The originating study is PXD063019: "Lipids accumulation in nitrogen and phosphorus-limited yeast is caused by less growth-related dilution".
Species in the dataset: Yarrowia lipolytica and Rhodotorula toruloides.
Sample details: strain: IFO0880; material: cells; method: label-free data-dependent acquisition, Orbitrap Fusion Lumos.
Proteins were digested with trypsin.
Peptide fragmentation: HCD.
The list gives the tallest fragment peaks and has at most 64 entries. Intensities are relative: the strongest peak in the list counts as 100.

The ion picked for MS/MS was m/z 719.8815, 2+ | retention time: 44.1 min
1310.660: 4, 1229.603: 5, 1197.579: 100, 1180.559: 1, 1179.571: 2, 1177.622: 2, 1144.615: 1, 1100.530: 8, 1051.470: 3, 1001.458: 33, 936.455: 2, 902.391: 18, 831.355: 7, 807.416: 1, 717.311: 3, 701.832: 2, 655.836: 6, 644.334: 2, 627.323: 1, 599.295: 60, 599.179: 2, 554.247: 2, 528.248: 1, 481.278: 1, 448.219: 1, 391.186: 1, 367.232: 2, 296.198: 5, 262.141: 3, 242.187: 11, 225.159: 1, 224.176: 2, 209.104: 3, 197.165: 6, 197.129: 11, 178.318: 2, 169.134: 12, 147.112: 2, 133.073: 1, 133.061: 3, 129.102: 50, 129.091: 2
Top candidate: KIPVVANYYEDK 65% or KLPVVANYYEDK 35%
Mass alone cannot separate the I and L versions.
Labelled peaks under the best match:
ion	m/z
y1-H2O	129.102
y1	147.112
internal-PV-CO	169.134
internal-PV	197.129
b2-H2O	224.176
b2-NH3	225.159
b2	242.187
y2	262.141
b6-NH3(2+)	296.198
internal-PVVA	367.232
y3	391.186
internal-VANY	448.219
internal-PVVAN	481.278
y4	554.247
y10(2+)	599.295
y11(2+)	655.836
y5	717.311
y6	831.355
y7	902.391
y8	1001.458
y9	1100.530
b10	1177.622
y10-H2O	1179.571
y10-NH3	1180.559
y10	1197.579
y11	1310.660